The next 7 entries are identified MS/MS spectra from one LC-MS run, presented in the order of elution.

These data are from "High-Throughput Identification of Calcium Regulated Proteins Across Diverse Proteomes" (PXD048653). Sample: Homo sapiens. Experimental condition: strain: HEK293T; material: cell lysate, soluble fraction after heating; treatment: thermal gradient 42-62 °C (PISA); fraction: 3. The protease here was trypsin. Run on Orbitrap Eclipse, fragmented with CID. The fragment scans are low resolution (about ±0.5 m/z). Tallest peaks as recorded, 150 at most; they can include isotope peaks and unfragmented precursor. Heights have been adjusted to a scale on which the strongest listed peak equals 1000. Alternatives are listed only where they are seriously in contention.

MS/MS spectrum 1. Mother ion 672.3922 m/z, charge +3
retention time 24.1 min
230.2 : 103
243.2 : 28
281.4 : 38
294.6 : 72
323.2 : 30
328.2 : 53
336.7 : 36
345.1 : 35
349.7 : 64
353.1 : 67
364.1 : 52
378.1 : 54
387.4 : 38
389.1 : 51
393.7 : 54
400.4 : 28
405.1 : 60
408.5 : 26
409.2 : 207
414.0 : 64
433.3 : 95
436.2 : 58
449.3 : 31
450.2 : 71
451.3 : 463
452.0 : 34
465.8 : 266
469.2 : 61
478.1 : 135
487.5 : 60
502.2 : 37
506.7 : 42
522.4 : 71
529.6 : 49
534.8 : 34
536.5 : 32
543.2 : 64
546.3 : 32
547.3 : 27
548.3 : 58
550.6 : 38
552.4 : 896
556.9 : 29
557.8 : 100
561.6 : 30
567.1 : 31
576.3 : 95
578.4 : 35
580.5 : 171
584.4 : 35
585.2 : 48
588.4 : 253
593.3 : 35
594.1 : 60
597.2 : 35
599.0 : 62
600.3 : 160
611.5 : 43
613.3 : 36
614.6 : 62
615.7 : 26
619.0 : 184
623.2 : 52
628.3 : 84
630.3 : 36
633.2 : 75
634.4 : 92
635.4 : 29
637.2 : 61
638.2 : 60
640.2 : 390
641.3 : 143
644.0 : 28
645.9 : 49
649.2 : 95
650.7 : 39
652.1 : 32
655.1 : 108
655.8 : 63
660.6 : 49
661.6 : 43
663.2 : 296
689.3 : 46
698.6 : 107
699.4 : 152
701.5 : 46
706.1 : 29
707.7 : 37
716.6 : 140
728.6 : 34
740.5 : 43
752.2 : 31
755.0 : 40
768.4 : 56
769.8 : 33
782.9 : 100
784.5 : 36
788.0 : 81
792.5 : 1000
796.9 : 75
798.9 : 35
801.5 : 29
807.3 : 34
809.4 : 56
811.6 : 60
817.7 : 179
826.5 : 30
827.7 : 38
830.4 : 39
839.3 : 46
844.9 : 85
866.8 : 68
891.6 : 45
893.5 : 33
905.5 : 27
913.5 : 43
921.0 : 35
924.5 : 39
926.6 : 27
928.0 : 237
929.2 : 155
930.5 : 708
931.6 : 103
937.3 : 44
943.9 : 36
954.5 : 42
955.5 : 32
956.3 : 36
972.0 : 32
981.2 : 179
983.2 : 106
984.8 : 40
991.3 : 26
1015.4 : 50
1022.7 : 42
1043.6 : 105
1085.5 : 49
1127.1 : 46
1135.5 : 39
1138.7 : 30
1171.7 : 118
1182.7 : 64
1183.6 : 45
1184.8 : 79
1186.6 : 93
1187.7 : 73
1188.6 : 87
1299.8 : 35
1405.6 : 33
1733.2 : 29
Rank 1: [TMTpro]-QQQQLLQQQHK[TMTpro]
Conf.: strong, 85%
Could also be: [TMTpro]-QQQQLIQQQHK[TMTpro] - very weak, 15%
Leucine and isoleucine cannot be told apart here.
PTMs: a TMTpro tag on the N-terminus and a TMTpro tag on K11
Bond coverage: 9 of 10
Order not fixed by the main ion series: none
Peak labels for the leading candidate:
b4 2+: 409.2
b1: 433.3
y1: 451.3
b5 2+: 465.8
y2: 588.4
y7 2+: 600.3
b3: 689.3
y3-NH3: 699.4
y3: 716.6
b10 2+: 782.9
b4: 817.7
b5: 930.5
b5 isotope: 931.6
b6: 1043.6
y6: 1085.5
b7: 1171.7
b8: 1299.8

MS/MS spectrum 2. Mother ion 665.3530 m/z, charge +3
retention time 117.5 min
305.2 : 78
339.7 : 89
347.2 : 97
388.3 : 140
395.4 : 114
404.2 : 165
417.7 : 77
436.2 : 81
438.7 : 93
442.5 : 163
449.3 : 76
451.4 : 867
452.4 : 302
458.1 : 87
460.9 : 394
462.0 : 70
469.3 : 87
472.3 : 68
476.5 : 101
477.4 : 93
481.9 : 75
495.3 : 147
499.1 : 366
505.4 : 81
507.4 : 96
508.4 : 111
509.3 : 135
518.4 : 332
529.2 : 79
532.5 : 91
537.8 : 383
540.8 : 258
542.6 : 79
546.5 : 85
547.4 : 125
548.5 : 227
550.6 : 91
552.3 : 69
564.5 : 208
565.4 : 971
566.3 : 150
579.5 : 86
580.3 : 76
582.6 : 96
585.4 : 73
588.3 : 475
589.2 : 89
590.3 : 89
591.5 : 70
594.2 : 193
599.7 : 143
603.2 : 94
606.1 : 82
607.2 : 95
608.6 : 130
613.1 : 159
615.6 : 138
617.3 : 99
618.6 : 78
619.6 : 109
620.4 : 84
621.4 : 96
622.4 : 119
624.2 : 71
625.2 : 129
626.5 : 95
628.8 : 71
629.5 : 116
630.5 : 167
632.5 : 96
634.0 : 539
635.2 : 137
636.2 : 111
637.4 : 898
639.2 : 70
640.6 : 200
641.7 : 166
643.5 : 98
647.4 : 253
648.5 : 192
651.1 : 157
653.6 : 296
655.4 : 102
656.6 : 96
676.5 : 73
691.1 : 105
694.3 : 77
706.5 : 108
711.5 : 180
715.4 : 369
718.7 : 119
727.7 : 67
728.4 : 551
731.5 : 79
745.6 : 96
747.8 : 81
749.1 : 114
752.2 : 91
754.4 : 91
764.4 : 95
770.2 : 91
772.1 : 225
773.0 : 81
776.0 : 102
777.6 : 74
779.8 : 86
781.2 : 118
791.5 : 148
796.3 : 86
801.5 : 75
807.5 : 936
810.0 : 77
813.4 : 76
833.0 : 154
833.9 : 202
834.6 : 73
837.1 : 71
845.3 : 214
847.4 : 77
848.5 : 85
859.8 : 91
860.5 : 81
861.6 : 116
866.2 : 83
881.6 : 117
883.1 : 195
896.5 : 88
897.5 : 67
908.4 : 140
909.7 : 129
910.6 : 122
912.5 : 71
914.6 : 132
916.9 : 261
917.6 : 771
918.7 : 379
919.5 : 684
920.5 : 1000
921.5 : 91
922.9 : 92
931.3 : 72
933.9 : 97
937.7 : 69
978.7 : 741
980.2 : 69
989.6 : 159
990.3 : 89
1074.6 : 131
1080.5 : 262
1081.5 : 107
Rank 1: [TMTpro]-GNMSLIC[Carbamidomethyl]WYNK[TMTpro]
Conf.: very strong, 99%
PTMs: a TMTpro tag on the N-terminus, carbamidomethylation on C7 and a TMTpro tag on K11
Bond coverage: 8 of 10
Protein: PiggyBac transposable element-derived protein 5 (PGBD5, Q8N414)
Order not fixed by the main ion series: G1-M3
Peak labels:
b5 2+: 404.2
y1: 451.4
y1 isotope: 452.4
b6 2+: 460.9
y5 2+: 537.8
b7 2+: 540.8
y2-H2O: 547.4
y2: 565.4
y2 isotope: 566.3
b3: 607.2
b8 2+: 634.0
y7 2+: 651.1
b9 2+: 715.4
y3: 728.4
b5: 807.5
y4-H2O: 896.5
y4: 914.6
b6: 920.5
b6 isotope: 921.5
y5: 1074.6
b7: 1080.5
b7 isotope: 1081.5

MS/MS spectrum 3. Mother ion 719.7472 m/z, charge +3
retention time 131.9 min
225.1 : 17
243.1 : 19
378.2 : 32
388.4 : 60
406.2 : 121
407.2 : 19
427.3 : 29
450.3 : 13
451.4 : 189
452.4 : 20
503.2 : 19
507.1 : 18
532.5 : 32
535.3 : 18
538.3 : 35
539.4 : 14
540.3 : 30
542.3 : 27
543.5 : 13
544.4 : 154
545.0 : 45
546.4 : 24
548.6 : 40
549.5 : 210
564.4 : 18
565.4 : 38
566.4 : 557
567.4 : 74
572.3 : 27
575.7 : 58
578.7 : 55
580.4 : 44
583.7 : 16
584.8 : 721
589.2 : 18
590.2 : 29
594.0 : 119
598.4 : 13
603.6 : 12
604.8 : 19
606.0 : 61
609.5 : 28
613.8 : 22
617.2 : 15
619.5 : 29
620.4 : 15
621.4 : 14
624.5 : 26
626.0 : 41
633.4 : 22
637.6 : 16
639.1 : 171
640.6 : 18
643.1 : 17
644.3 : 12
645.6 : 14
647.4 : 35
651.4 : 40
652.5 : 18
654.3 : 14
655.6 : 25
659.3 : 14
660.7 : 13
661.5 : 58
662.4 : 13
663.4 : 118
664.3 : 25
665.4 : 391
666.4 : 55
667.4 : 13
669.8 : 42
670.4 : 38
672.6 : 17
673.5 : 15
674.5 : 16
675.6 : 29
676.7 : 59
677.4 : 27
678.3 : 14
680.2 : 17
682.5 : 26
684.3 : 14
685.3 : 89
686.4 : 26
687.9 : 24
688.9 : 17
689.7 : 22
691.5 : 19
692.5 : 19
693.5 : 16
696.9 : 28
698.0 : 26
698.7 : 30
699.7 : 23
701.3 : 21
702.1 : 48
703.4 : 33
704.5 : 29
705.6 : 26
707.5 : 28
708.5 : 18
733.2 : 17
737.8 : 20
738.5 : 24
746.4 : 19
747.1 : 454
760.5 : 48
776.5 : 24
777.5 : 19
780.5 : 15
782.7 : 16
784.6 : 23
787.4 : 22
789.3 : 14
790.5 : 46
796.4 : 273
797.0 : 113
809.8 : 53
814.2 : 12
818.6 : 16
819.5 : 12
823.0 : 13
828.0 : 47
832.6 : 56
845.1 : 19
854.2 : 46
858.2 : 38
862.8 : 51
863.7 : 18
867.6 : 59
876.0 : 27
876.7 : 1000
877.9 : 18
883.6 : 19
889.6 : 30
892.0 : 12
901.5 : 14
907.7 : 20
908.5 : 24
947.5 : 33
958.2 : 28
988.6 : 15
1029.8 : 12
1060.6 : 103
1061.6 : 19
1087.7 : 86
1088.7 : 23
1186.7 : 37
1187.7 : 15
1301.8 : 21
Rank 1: [Acetyl]-SLYPSLEDLK[TMTpro]VDK[TMTpro]
Conf.: very strong, 99%
PTMs: acetylation on the N-terminus, a TMTpro tag on K10 and a TMTpro tag on K13
Bond coverage: 10 of 12
Protein: Syntenin-1 (SDCBP, O00560)
Order not fixed by the main ion series: S1-L2, P4-S5
Peak labels:
a3: 378.2
b3: 406.2
b3 isotope: 407.2
y1: 451.4
y1 isotope: 452.4
y4 2+: 549.5
y2: 566.4
y2 isotope: 567.4
b5-H2O: 572.3
y10 3+: 584.8
y11 3+: 639.1
y3-H2O: 647.4
y6 2+: 663.4
y3: 665.4
y3 isotope: 666.4
b6-H2O: 685.3
b6-H2O isotope: 686.4
b6: 703.4
b10 2+: 747.1
y8 2+: 784.6
b11 2+: 796.4
b7: 832.6
y10 2+: 876.7
b8: 947.5
y11 2+: 958.2
b9: 1060.6
b9 isotope: 1061.6

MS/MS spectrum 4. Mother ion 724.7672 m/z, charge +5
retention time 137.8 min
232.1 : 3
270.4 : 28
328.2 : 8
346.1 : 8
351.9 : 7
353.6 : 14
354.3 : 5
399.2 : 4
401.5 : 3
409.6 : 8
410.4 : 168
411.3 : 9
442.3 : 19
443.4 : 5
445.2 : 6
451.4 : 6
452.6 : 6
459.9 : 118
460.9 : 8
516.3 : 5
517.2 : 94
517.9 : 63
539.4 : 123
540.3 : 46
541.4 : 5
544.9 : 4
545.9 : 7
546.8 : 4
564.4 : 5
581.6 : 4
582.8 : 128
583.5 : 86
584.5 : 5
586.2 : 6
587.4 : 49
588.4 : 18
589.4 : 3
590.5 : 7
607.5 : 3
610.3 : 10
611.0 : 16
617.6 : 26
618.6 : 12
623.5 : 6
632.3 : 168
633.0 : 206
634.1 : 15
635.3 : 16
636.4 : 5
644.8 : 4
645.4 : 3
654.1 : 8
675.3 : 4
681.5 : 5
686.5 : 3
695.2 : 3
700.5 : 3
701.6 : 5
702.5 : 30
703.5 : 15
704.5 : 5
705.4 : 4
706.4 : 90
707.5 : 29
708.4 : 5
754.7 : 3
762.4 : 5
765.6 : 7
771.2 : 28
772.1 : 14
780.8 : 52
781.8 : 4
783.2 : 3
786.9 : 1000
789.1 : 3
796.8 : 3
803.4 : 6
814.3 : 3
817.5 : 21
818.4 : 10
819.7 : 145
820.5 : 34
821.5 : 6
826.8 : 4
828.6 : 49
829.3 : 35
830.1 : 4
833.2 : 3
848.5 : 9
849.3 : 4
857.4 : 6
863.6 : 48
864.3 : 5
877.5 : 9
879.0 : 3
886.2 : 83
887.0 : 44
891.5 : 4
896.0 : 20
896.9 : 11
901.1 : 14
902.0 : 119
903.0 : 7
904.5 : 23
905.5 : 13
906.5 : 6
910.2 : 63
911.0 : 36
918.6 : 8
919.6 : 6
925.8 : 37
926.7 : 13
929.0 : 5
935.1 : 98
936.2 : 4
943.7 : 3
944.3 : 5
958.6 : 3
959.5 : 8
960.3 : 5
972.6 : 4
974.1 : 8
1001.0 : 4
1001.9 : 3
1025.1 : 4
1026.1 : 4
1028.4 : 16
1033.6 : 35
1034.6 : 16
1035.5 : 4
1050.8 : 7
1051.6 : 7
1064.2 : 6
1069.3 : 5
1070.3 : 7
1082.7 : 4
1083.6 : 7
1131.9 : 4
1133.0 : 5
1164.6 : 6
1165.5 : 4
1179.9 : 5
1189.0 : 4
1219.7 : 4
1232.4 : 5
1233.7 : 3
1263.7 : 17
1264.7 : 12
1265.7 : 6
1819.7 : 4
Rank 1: [TMTpro]-SGDAAIVDMVPGK[TMTpro]PM[Oxidation]C[Carbamidomethyl]VESFSDYPPLGR
Conf.: strong, 90%
PTMs: a TMTpro tag on the N-terminus, a TMTpro tag on K13, oxidation on M15 and carbamidomethylation on C16
Bond coverage: 10 of 27
Order not fixed by the main ion series: S1-A5, D8-M9, P11-K13, P14-F20, P24-R28
Peak labels:
y5 2+: 270.4
b6 2+: 410.4
b7 2+: 459.9
b8 2+ or y9-H2O 2+: 517.2
y5: 539.4
y5 isotope: 540.3
b9 2+: 582.8
b10 2+: 632.3
y6: 702.5
y6 isotope: 703.5
b5: 706.4
b5 isotope: 707.5
y7: 817.5
y7 isotope: 818.4
y19 3+ or b6: 819.7
y14-H2O 2+: 828.6
y15 2+: 886.2
y8: 904.5
y8 isotope: 905.5
b13 2+: 925.8

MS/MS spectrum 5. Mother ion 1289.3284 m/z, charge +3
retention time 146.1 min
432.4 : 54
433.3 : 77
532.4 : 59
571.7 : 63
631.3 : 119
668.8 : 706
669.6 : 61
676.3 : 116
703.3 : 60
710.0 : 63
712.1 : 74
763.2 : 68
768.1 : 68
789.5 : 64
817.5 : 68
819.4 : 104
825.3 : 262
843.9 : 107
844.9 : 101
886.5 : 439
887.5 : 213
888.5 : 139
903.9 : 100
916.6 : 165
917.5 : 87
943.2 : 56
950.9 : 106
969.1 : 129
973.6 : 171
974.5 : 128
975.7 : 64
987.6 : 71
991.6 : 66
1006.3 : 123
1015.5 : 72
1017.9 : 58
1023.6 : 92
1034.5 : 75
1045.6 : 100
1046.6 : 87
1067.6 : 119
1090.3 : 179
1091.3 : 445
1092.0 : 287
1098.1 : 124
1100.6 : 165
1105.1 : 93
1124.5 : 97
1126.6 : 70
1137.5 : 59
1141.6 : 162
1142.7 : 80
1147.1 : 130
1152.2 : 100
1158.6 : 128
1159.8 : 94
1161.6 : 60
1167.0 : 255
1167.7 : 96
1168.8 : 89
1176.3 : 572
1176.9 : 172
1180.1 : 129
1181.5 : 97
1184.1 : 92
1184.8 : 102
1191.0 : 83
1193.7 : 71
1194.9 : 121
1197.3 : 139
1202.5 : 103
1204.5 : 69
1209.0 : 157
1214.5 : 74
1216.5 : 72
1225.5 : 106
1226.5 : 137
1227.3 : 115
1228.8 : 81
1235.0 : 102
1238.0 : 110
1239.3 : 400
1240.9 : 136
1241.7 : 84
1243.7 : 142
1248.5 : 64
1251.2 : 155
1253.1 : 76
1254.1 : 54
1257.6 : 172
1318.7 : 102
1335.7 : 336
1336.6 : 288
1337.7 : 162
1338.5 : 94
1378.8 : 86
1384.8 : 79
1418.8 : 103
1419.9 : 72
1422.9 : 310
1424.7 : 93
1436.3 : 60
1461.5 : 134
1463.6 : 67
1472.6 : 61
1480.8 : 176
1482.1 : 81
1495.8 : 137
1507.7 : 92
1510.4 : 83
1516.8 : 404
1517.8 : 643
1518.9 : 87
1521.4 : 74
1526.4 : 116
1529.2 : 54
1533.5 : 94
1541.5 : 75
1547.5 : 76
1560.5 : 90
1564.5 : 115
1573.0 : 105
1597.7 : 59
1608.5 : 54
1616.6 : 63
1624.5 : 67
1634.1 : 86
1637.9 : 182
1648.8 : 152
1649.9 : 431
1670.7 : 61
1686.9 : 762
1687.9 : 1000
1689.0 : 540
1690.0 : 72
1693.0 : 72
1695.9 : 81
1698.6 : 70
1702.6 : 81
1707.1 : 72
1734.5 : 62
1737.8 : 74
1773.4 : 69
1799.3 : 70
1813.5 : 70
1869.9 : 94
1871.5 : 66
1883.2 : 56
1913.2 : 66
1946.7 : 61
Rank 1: [TMTpro]-QVVSVVQDEEVGLPFEASPESPPPASPDGVTEIR
Conf.: strong, 90%
PTMs: a TMTpro tag on the N-terminus
Bond coverage: 15 of 33
Protein: Protein Niban 2 (NIBAN2, Q96TA1)
Order not fixed by the main ion series: V3-V5, Q7-V11, P14-E16, A17-S18, P19-E20, P24-A25, D28-R34
Peak labels:
b1: 433.3
b2: 532.4
y13 2+: 668.8
y14 2+: 712.1
y7: 789.5
b5: 817.5
y8: 886.5
y8 isotope: 887.5
y18 2+: 903.9
b6: 916.6
b6 isotope: 917.5
y9: 973.6
y9 isotope: 974.5
b18-H2O 2+: 1100.6
y11: 1141.6
y22 2+: 1147.1
y13-NH3: 1318.7
y13: 1335.7
y13 isotope: 1336.6
y14: 1422.9
b11: 1516.8
y16: 1648.8
b13: 1686.9

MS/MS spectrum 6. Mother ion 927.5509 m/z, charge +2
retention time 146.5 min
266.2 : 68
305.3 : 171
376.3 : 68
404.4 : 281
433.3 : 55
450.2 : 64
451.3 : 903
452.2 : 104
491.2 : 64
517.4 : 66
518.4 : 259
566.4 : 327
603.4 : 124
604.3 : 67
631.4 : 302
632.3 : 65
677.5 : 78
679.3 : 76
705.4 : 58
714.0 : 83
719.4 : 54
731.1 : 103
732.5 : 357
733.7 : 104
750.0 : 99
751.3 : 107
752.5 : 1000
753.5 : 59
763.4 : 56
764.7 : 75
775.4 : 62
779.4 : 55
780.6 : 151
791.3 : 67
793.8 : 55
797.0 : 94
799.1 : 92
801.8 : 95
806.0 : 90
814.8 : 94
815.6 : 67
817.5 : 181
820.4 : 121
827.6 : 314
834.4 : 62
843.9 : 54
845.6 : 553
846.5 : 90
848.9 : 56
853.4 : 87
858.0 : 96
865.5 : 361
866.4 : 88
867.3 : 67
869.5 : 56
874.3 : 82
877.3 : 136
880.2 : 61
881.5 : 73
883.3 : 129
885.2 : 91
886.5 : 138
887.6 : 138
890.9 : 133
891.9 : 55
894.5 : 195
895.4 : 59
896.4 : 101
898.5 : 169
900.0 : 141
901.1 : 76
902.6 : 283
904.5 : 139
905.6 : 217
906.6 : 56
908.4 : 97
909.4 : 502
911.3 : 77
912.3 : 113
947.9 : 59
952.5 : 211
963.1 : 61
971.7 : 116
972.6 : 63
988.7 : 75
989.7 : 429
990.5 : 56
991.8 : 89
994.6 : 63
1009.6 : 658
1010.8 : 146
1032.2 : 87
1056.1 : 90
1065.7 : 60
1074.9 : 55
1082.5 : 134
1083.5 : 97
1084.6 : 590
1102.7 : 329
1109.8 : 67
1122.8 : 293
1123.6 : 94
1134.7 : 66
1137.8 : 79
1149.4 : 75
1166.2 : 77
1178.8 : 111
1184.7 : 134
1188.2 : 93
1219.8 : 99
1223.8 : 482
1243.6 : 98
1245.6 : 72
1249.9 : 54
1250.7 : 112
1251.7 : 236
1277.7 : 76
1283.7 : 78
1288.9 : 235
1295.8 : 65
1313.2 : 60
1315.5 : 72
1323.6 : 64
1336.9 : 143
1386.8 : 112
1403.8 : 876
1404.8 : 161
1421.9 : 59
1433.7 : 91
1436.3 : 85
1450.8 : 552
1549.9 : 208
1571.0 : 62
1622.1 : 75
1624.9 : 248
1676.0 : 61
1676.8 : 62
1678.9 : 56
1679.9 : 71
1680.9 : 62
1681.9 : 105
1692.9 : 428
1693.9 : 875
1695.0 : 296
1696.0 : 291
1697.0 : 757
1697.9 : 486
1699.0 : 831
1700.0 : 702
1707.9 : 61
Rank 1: [TMTpro]-VNLTLGSIWDK[TMTpro]
Conf.: very strong, 99%
PTMs: a TMTpro tag on the N-terminus and a TMTpro tag on K11
Bond coverage: 10 of 10
Protein: Isoform 2 of Neutral alpha-glucosidase AB (GANAB, Q14697-2)
Order not fixed by the main ion series: none
Peak labels:
a1: 376.3
b1: 404.4
y1-H2O: 433.3
y1: 451.3
y1 isotope: 452.2
b2: 518.4
y2: 566.4
a3: 603.4
b3: 631.4
b3 isotope: 632.3
b4: 732.5
y3: 752.5
y3 isotope: 753.5
a5: 817.5
b5-H2O: 827.6
b5: 845.6
b5 isotope: 846.5
y4: 865.5
y4 isotope: 866.4
b6: 902.6
y5: 952.5
b7-H2O: 971.7
b7: 989.7
y6: 1009.6
b8-H2O: 1084.6
b8: 1102.7
y7: 1122.8
y8: 1223.8
b9: 1288.9
y9: 1336.9
b10-NH3: 1386.8
b10: 1403.8
b10 isotope: 1404.8
y10: 1450.8

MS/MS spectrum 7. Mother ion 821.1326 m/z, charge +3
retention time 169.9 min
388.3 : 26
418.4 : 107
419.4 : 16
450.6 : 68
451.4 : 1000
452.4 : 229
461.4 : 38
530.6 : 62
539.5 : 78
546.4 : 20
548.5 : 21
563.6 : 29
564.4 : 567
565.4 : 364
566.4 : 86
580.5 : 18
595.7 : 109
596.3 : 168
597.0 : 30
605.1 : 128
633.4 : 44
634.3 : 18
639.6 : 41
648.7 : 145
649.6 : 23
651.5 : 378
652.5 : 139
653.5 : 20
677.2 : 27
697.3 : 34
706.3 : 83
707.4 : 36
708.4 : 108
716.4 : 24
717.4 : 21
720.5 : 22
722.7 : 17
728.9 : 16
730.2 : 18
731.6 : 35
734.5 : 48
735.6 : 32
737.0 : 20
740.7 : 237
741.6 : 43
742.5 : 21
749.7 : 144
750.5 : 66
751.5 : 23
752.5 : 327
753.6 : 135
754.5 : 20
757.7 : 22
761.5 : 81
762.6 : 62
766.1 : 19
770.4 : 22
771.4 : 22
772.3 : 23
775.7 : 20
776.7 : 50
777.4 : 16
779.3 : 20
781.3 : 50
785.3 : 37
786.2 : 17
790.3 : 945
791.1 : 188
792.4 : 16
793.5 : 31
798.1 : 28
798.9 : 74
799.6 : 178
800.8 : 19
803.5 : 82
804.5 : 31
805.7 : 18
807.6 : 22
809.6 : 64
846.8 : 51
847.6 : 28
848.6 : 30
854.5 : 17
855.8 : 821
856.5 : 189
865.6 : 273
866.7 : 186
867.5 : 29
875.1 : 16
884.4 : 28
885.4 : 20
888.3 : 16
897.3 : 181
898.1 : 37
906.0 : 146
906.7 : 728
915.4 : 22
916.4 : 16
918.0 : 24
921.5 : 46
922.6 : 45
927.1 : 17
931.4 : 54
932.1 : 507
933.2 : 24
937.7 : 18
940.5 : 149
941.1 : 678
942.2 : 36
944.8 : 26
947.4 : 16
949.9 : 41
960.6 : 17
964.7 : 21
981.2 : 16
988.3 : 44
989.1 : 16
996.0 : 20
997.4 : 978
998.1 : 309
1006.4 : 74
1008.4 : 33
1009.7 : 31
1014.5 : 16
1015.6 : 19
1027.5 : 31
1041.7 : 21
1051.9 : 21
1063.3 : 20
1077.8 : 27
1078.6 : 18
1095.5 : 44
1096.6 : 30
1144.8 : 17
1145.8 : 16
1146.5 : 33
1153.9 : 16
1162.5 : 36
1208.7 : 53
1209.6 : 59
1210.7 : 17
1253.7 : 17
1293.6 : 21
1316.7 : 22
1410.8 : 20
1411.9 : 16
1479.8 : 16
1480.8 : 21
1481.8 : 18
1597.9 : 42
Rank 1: [TMTpro]-IFPVC[Carbamidomethyl]SSLSDSVITSLK[TMTpro]
Conf.: very strong, 99%
PTMs: a TMTpro tag on the N-terminus, carbamidomethylation on C5 and a TMTpro tag on K17
Bond coverage: 12 of 16
Protein: Fucose-1-phosphate guanylyltransferase (FPGT, O14772)
Order not fixed by the main ion series: F2-V4, S6-L8
Peak labels:
b1: 418.4
b1 isotope: 419.4
y1: 451.4
y1 isotope: 452.4
y2-H2O: 546.4
y2: 564.4
b8 2+: 605.1
y3-H2O: 633.4
y3-H2O isotope: 634.3
b9 2+: 648.7
y3: 651.5
y3 isotope: 652.5
b10 2+: 706.3
y4-H2O: 734.5
b11-H2O 2+: 740.7
b11 2+: 749.7
y4: 752.5
y4 isotope: 753.6
b4: 761.5
b12-H2O 2+: 790.3
b12 2+: 798.9
y5-NH3: 848.6
b13 2+: 855.8
y5: 865.6
y5 isotope: 866.7
b14 2+: 906.0
b5: 921.5
y6: 964.7
y7: 1051.9
b8: 1208.7
y9: 1253.7
b10: 1410.8
b10 isotope: 1411.9